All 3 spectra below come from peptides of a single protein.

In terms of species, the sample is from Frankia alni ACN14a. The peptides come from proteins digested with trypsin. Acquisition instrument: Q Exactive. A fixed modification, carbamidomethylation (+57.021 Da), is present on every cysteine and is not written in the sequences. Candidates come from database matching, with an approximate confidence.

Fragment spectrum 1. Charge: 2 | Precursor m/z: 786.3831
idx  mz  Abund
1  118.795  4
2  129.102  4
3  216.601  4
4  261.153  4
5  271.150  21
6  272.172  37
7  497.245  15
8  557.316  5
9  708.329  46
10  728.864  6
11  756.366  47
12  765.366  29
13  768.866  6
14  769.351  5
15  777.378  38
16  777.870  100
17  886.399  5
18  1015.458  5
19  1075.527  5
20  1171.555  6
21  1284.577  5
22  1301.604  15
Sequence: GGRPEPYEEREPR (prob. 99%)
Peak assignments: y2 (272.172), y4 (557.316), y8 (1075.527), y10 (1301.604), b3 (271.150), b5 (497.245), b8 (886.399), b9 (1015.458), b10 (1171.555), y10-NH3 (1284.577), precursor-H2O²⁺ (777.378), precursor-NH3²⁺ (777.870)

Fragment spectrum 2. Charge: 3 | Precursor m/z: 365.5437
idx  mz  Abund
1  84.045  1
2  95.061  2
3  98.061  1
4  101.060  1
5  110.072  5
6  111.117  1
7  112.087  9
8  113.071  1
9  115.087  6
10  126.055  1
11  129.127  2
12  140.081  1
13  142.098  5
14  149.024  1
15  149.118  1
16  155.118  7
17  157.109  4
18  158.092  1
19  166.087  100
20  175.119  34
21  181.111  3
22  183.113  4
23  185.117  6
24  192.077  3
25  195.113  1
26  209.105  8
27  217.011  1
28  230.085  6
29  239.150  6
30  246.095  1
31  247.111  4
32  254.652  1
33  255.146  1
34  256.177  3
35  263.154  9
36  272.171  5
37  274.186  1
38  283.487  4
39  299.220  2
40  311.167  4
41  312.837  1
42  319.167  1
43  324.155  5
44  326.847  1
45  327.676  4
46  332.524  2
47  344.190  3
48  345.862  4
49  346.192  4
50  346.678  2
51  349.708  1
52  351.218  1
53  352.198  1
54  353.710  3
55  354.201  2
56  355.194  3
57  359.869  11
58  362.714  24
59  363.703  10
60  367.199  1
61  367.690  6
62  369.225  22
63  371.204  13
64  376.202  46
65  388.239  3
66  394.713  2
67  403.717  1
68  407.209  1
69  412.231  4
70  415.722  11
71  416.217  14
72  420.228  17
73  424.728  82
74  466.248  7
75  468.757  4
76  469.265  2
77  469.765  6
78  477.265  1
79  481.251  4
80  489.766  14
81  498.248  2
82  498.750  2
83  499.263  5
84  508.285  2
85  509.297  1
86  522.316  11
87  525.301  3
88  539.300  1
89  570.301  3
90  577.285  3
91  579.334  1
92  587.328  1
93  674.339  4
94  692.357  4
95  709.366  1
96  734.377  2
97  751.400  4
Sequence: VRDQARPPR (prob. 98%)
Peak assignments: y1 (175.119), y2 (272.171), y3 (369.225), y3²⁺ (185.117), y6²⁺ (362.714), y7²⁺ (420.228), y8³⁺ (332.524), b2 (256.177), b3 (371.204), b4 (499.263), b5 (570.301), b6²⁺ (363.703), b7²⁺ (412.231), y1-H2O (157.109), y1-NH3 (158.092), y2-NH3 (255.146), y3-NH3 (352.198), y4-NH3²⁺ (254.652), y5-NH3 (579.334), y6-NH3²⁺ (354.201), y8-NH3²⁺ (489.766), b2-NH3 (239.150), b4-H2O (481.251), b6-NH3²⁺ (355.194), b7-NH3²⁺ (403.717), precursor-NH3³⁺ (359.869), Imm-Q-NH3 (84.045), Imm-R-NH3 (112.087)

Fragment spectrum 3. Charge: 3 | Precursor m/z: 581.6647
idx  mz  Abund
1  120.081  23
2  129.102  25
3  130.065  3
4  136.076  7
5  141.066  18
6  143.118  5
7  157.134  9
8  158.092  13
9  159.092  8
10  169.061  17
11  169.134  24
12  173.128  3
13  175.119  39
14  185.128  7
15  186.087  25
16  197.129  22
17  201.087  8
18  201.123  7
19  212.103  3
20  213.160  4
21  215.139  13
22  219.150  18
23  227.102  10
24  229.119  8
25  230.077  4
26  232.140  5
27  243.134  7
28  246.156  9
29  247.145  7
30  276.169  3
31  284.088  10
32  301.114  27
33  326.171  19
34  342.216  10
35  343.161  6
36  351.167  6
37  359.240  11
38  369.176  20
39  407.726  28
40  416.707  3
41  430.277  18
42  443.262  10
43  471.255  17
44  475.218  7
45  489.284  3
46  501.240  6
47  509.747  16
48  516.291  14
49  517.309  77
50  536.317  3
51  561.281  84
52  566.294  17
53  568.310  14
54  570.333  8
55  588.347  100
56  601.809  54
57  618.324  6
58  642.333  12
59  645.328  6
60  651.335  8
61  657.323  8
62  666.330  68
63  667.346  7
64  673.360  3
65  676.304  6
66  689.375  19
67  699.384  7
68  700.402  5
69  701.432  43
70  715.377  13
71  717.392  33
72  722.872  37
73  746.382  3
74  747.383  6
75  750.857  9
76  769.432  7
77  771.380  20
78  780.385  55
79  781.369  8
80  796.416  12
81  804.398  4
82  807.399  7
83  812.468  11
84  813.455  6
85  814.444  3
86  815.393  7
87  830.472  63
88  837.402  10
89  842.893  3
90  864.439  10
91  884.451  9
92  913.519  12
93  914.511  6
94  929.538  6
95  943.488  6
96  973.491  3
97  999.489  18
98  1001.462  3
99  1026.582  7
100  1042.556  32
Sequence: VFKGGVEPVEIASALAR (prob. 99%)
Peak assignments: y1 (175.119), y2 (246.156), y3 (359.240), y4 (430.277), y5 (517.309), y7 (701.432), y8 (830.472), y9 (929.538), y10 (1026.582), b2 (247.145), b5 (489.284), b6 (588.347), b7 (717.392), b8 (814.444), b8²⁺ (407.726), b9 (913.519), b10 (1042.556), y1-NH3 (158.092), y3-NH3 (342.216), y8-H2O (812.468), b6-H2O (570.333), b7-H2O (699.384), a2 (219.150), int. VEP (326.171), int. GGVE (343.161), Imm-F (120.081)

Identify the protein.
FHA domain-containing protein (FRAAL6749, Q0RB16).

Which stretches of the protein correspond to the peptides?
VFKGGVEPVEIASALAR (22-38), GGRPEPYEEREPR (292-304), VRDQARPPR (341-349).

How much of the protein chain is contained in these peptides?
They cover 8% of the protein, 39 of its 465 residues.